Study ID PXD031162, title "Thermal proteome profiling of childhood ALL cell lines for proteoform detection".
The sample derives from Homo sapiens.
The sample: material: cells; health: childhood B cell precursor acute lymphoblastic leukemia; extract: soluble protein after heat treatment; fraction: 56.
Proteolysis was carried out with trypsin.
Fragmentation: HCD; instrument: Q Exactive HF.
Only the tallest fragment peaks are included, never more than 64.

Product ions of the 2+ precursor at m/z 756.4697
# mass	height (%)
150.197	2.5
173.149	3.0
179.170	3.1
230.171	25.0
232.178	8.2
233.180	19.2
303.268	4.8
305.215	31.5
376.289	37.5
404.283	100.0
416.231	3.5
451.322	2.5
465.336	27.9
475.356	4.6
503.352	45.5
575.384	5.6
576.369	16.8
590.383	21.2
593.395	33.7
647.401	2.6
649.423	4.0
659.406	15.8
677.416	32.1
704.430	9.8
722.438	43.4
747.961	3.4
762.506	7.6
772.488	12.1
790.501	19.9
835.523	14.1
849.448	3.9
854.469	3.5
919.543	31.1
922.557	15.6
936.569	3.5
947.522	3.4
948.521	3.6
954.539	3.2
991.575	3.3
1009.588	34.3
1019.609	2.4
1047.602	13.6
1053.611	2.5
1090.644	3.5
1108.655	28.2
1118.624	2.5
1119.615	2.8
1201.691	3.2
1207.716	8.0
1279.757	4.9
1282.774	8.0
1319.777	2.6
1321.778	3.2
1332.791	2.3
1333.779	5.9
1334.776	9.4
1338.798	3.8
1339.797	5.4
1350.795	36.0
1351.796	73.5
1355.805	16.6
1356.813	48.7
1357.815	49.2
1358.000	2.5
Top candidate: none found
Measured neutral mass: 1510.925 Da